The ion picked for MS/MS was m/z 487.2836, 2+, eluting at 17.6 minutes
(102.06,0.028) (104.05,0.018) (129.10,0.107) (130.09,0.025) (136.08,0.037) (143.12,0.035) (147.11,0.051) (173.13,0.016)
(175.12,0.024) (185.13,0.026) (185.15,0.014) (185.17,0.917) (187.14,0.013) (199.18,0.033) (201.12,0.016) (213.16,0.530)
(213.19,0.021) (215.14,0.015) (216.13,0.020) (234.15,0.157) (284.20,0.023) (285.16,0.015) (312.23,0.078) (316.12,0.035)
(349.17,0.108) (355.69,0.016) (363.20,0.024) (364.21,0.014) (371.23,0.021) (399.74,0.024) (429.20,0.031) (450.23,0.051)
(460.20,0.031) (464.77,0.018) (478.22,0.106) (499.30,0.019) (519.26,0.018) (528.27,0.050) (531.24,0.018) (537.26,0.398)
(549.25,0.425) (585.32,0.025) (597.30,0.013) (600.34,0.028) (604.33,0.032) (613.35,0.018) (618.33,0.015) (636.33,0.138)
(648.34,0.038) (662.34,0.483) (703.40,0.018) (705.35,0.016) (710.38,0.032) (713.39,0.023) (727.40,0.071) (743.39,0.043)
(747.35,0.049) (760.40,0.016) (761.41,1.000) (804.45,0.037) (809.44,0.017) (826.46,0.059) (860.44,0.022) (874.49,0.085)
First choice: VIVLAEDSK
Confidence: firm, 99%
Mods: none
Formula: C43H76N10O15
Monoisotopic mass: 972.5492 Da
Bond coverage: 8 of 8
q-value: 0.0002
Protein: Methanogenesis marker protein 6 (MMP0337, Q6M0D4)
Taxon: Methanococcus maripaludis
Neutral mass: 972.553 Da
Residues whose order the peaks leave open: none
Fragment annotation:
(102.06,0.028)(Imm-E) (104.05,0.018)(n/a) (129.10,0.107)(y1-H2O+) (130.09,0.025)(y1-NH3+) (136.08,0.037)(n/a) (143.12,0.035)(n/a) (147.11,0.051)(y1+) (173.13,0.016)(n/a)
(175.12,0.024)(n/a) (185.13,0.026)(n/a) (185.15,0.014)(n/a) (185.17,0.917)(a2+) (187.14,0.013)(n/a) (199.18,0.033)(n/a) (201.12,0.016)(n/a) (213.16,0.530)(b2+)
(213.19,0.021)(n/a) (215.14,0.015)(n/a) (216.13,0.020)(y2-H2O+) (234.15,0.157)(y2+) (284.20,0.023)(int VLA) (285.16,0.015)(n/a) (312.23,0.078)(b3+) (316.12,0.035)(int AED)
(349.17,0.108)(y3+) (355.69,0.016)(n/a) (363.20,0.024)(n/a) (364.21,0.014)(n/a) (371.23,0.021)(n/a) (399.74,0.024)(n/a) (429.20,0.031)(int LAED) (450.23,0.051)(n/a)
(460.20,0.031)(y4-H2O+) (464.77,0.018)(n/a) (478.22,0.106)(y4+) (499.30,0.019)(n/a) (519.26,0.018)(n/a) (528.27,0.050)(n/a) (531.24,0.018)(y5-H2O+) (537.26,0.398)(n/a)
(549.25,0.425)(y5+) (585.32,0.025)(n/a) (597.30,0.013)(n/a) (600.34,0.028)(n/a) (604.33,0.032)(n/a) (613.35,0.018)(n/a) (618.33,0.015)(n/a) (636.33,0.138)(n/a)
(648.34,0.038)(n/a) (662.34,0.483)(y6+) (703.40,0.018)(n/a) (705.35,0.016)(n/a) (710.38,0.032)(n/a) (713.39,0.023)(n/a) (727.40,0.071)(n/a) (743.39,0.043)(y7-H2O+)
(747.35,0.049)(n/a) (760.40,0.016)(n/a) (761.41,1.000)(y7+) (804.45,0.037)(n/a) (809.44,0.017)(b8-H2O+) (826.46,0.059)(n/a) (860.44,0.022)(n/a) (874.49,0.085)(y8+)
Further peaks fit a co-eluting peptide: LKEIENVVSSSTR (3+), giving y1+ 175.12, y3+ 363.20, b3+ 371.23, y4+ 450.23, y5+ 537.26, y6+ 636.33, b6+ 727.40, b7+ 826.46

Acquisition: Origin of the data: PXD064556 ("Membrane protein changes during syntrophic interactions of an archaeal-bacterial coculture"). Organisms in this study: Nitratidesulfovibrio vulgaris str. Hildenborough and Methanococcus maripaludis S2. Sample conditions: treatment: monoculture; material: whole cells; medium: CCMA medium, anaerobic, 37 °C; time: stationary phase. The digest was prepared with trypsin. For these measurements the instrument was Orbitrap Exploris 480 and fragmentation was done by HCD.